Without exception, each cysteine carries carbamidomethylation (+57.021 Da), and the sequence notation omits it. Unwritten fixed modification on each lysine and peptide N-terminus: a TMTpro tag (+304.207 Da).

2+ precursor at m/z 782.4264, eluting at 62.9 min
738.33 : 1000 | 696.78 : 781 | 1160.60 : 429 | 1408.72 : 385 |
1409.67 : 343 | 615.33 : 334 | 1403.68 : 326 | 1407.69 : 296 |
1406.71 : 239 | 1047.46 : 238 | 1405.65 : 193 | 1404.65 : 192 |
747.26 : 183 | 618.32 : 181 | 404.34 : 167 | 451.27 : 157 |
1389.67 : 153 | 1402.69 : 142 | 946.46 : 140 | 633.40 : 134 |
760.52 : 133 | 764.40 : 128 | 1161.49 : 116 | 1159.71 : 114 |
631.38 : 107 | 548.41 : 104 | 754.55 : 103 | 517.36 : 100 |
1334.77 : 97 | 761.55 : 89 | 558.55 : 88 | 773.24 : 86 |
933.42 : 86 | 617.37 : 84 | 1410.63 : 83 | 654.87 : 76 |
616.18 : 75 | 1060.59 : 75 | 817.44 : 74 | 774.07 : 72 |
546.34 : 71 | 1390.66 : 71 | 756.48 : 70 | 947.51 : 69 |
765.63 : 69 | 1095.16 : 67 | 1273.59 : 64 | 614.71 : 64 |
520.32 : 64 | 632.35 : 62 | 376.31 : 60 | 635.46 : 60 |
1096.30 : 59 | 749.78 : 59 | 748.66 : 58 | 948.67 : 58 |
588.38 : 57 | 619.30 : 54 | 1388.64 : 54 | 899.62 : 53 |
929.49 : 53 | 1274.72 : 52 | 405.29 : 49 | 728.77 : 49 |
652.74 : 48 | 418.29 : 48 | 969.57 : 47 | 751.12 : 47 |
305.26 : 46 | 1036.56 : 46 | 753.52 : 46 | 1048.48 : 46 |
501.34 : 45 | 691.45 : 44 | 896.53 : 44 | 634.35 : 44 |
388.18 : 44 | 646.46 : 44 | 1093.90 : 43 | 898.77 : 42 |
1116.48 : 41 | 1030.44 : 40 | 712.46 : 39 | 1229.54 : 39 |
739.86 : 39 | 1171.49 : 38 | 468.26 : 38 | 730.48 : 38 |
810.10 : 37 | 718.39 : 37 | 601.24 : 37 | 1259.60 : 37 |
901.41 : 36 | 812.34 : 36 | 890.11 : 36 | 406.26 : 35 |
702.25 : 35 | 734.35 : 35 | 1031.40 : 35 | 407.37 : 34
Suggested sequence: VINWENVTER
Reliability: confident
PTMs: only the fixed ones
Molecular formula: C63[13C]7H111N17[15N]2O21
Monoisotopic mass: 1562.8377 Da
Precursor mass error: +0.3 ppm
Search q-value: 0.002
Protein: Superoxide dismutase [Mn], mitochondrial (SOD2, P04179)
Protein positions: 207-216
Organism: Homo sapiens
Specificity: one end was not made by the enzyme
Residues the ladder does not order: T8-E9
Ions assigned:
1160.60,y9
1047.46,y8
747.26,y6
618.32,y5
404.34,b1
1389.67,b9
946.46,b5
1161.49,y9 iso1
1159.71,b7
631.38,b3
517.36,b2
773.24,precursor-H2O++
933.42,y7
1060.59,b6
817.44,b4
1390.66,b9 iso1
947.51,b5 iso1
376.31,a1
619.30,y5 iso1
929.49,b5-NH3
1048.48,y8 iso1
388.18,y3-NH3
1030.44,y8-NH3
601.24,y5-NH3

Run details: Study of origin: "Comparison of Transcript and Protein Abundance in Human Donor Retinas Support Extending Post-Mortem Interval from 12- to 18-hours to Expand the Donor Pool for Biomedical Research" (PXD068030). The sample was taken from Homo sapiens. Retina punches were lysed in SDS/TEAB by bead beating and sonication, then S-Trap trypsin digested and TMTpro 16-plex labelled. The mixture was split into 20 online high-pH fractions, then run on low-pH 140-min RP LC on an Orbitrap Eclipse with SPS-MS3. The sample: material: retina (macular punch inferior to fovea); mixed in multiplex: post-mortem interval 12 h and 18 h, 7 donors; fraction: high pH fraction 23% acetonitrile. Cleavage enzyme: trypsin. Run on Orbitrap Eclipse, fragmented with CID. Fragment masses are of low resolution, good to about 0.5 m/z.